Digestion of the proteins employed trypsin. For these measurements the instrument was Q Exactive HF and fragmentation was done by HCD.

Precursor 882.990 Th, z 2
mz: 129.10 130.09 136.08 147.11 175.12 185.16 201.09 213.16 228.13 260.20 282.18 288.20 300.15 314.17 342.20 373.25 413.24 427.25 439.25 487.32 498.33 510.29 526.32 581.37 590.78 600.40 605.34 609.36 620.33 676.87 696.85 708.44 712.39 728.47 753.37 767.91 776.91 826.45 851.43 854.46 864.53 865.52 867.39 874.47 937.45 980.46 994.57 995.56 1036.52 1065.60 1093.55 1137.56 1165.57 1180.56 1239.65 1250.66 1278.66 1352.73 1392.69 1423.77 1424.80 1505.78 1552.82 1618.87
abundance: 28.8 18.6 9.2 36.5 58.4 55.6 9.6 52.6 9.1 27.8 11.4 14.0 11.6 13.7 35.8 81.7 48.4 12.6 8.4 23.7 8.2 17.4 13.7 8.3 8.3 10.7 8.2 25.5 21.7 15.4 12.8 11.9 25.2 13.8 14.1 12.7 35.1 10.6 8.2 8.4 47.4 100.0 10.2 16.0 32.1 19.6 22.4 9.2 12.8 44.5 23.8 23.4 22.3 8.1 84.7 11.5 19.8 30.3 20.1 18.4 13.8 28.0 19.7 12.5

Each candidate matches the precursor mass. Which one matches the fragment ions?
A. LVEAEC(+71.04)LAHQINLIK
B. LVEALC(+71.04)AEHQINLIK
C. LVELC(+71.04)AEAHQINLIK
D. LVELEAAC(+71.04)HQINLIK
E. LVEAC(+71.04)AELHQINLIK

Answer: B

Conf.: probable
Interpreted peaks: 129.10 y_1-H2O, 130.09 y_1-NH3, 147.11 y_1, 185.16 a_2, 201.09 internal-EA, 213.16 b_2, 228.13 internal-IN, 260.20 y_2, 300.15 internal-VEA, 314.17 internal-EAL, 342.20 b_3, 413.24 b_4, 487.32 y_4, 498.33 a_5, 526.32 b_5, 600.40 y_5, 620.33 y_10^2, 676.87 y_11^2, 696.85 b_12^2, 712.39 y_12^2, 728.47 y_6, 767.91 y_13-H2O^2, 776.91 y_13^2, 826.45 y_14^2, 865.52 y_7, 874.47 precursor-NH3^2, 994.57 y_8, 1065.60 y_9, 1165.57 b_10, 1239.65 y_10, 1250.66 a_11, 1278.66 b_11, 1352.73 y_11, 1392.69 b_12, 1423.77 y_12, 1505.78 b_13, 1552.82 y_13, 1618.87 b_14